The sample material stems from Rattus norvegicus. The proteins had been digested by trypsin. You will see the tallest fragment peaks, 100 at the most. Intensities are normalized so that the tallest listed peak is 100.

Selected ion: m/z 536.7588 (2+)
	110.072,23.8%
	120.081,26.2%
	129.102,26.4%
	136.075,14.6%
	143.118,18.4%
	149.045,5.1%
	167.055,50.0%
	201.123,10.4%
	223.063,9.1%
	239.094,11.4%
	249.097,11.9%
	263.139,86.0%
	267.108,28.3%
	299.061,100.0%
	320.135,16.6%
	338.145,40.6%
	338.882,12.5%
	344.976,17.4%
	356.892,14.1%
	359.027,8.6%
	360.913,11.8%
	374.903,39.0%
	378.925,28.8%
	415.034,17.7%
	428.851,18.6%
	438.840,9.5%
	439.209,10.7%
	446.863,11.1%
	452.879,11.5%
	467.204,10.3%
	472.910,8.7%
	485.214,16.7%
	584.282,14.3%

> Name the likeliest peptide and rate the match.
EHAFVPEPF (confidence 0.99)

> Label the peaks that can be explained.
  263.14 y2
  267.11 b2
  338.15 b3
  485.21 b4
  584.28 b5
  249.10 b2-18
  320.14 b3-18
  467.20 b4-18
  110.07 immonium H
  120.08 immonium F

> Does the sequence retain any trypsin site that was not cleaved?
Zero.